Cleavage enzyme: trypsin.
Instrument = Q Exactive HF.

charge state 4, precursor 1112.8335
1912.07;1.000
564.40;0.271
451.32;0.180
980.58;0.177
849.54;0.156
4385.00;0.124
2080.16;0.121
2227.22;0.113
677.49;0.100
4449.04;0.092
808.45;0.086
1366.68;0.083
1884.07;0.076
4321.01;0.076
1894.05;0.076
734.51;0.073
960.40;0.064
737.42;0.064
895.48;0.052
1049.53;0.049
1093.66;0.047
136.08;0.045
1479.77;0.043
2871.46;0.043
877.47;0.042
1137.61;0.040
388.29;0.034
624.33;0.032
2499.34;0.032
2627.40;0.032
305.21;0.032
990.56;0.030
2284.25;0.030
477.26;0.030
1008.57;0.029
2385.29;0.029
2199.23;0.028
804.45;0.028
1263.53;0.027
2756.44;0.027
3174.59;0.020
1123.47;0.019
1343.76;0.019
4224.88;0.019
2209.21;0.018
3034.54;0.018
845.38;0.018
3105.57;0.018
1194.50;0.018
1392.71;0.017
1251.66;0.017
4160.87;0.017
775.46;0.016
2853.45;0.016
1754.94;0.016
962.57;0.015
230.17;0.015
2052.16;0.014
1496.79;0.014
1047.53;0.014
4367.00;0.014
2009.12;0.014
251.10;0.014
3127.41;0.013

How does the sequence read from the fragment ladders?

The precursor is at m/z 1112.8335, its charge is 4+, and its neutral mass is 4447.305 Da.

y series, C-terminal end first, starting from the mass of water plus a proton (19.018):
y1 451.32: +432.30 = K(+304.21)
y2 564.40: +113.08 = L/I
y3 677.49: +113.09 = L/I
y4 734.51: +57.02 = G
y5 849.54: +115.03 = tentatively D
y6 980.58: +131.04 = M
y7 1093.66: +113.08 = L/I
y9 1343.76: +250.10 = perhaps S + Y (order unknown)
From the final y ion to the full peptide (MH+): 3104.55 = a gap (residues unknown)

b ladder from the N-terminus, baseline proton = 1.007:
b2 477.26: +476.25 = perhaps D + G, after taking off the terminal +304.21 (order unknown)
b3 624.33: +147.07 = F
b4 737.42: +113.09 = L/I
b5 808.45: +71.03 = A
b6 895.48: +87.03 = S
b7 1008.57: +113.09 = L/I
b8 1137.61: +129.04 = E
b9 1251.66: +114.05 = N
b10 1366.68: +115.02 = D
b11 1479.77: +113.09 = L/I
b12 1912.07: +432.30 = K(+304.21)
b13 2009.12: +97.05 = P
b14 2080.16: +71.04 = A
b15 2227.22: +147.06 = F
b16 2284.25: +57.03 = G
b17 2385.29: +101.04 = T
b18 2499.34: +114.05 = N
b19 2627.40: +128.06 = Q
b20 2756.44: +129.04 = E
b21 2871.46: +115.02 = D
b22 3034.54: +163.08 = Y
b23 3105.57: +71.03 = A

What the steps support is {476.25}FLASLENDLK(tmtpro)PAFGTNQEDYA{250.10}LM{115.03}GLLK(tmtpro); they leave the rest open. Read L as L or I.

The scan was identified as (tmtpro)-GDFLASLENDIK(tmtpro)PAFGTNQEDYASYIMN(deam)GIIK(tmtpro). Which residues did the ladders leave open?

- (tmtpro)-GD: calculated 476.256, observed 476.25
- SY: calculated 250.095, observed 250.10
- N(deam): calculated 115.027, observed 115.03
Whole peptide: calculated 4447.308 Da, measured 4447.305.

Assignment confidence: confident
Peak labels: 451.32 = y1, 564.40 = y2, 677.49 = y3, 734.51 = y4, 849.54 = y5, 980.58 = y6, 1093.66 = y7, 1343.76 = y9, 477.26 = b2, 624.33 = b3, 737.42 = b4, 808.45 = b5, 895.48 = b6, 1008.57 = b7, 1137.61 = b8, 1251.66 = b9, 1366.68 = b10, 1479.77 = b11, 1912.07 = b12, 2009.12 = b13, 2080.16 = b14, 2227.22 = b15, 2284.25 = b16, 2385.29 = b17, 2499.34 = b18, 2627.40 = b19, 2756.44 = b20, 2871.46 = b21, 3034.54 = b22, 3105.57 = b23, 877.47 = b6-H2O, 990.56 = b7-H2O, 1894.05 = b12-H2O, 2209.21 = b15-H2O, 2853.45 = b21-H2O, 3174.59 = b24-H2O, 1884.07 = a12, 2052.16 = a14, 2199.23 = a15, 251.10 = internal SY, 775.46 = internal NDIK(tmtpro), 136.08 = Y immonium, 305.21 = intact tag